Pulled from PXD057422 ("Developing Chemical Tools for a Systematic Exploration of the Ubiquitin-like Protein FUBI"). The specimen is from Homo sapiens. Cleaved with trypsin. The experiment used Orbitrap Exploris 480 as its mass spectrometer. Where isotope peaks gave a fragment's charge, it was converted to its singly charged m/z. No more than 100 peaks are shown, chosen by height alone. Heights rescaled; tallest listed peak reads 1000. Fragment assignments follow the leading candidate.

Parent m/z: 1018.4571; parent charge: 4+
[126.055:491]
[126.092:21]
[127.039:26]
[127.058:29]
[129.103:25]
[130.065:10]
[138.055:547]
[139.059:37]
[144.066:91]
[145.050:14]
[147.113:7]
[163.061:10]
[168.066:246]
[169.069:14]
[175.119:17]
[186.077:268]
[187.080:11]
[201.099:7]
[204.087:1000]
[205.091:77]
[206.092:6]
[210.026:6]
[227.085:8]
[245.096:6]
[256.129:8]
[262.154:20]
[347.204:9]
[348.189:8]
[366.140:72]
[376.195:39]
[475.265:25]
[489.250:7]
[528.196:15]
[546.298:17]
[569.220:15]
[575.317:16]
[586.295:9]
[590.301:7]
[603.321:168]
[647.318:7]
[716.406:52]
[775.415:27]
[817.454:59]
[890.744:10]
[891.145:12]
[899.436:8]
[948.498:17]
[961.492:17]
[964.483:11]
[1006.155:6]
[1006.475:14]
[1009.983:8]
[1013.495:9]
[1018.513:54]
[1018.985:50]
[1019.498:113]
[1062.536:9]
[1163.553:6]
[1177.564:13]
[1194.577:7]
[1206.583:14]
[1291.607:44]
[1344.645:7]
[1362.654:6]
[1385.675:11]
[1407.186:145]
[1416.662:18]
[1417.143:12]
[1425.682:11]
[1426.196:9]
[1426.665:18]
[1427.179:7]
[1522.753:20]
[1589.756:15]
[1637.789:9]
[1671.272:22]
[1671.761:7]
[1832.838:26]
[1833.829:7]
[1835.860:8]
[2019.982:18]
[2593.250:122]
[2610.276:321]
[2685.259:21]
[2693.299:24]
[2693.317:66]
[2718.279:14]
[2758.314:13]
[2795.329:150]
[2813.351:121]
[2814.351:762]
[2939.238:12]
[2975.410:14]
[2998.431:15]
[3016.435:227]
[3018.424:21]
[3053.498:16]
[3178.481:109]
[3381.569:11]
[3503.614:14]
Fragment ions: 175.12 -> y1 +R; 262.15 -> y2 +S; 376.20 -> y3 +N; 475.27 -> y4 +V; 546.30 -> y5 +A; 603.32 -> y6 +G; 716.41 -> y7 +I; 817.45 -> y8 +T; 948.50 -> y9 +M; 1206.58 -> y12 +GSN; 775.42 -> b7; 961.49 -> b8 +W; 1291.61 -> b11 +TND; 138.06 -> HexNAc fragment oxonium; 144.07 -> HexNAc fragment oxonium; 168.07 -> HexNAc-2H2O oxonium; 186.08 -> HexNAc-H2O oxonium; 204.09 -> HexNAc oxonium; 366.14 -> HexHexNAc oxonium; 528.20 -> Hex2HexNAc oxonium; 1407.19 -> Y1++; 1589.76 -> Y3++; 2610.28 -> Y0; 2813.35 -> Y1; 3016.44 -> Y2; 3178.48 -> Y3; 139.06 -> HexNAc fragment oxonium iso1; 169.07 -> HexNAc-2H2O oxonium iso1; 187.08 -> HexNAc-H2O oxonium iso1; 205.09 -> HexNAc oxonium iso1; 206.09 -> HexNAc oxonium iso2
Top hit: KC(cam)SLTGKWTNDLGSN(HexNAc4Hex4)MTIGAVNSR 90%
PTMs: carbamidomethylation on C2 and an N-glycan of composition HexNAc4Hex4 on N15 | Molecular formula: C164H272N38O77S2 | Monoisotopic mass: 4069.7978 Da | Precursor mass error: +0.4 ppm | Bond coverage: 13 of 23 | From protein: Avidin (AVD, P02701) | Species: Gallus gallus | Order taken from the database: K1-K7, T9-D11, G13-N15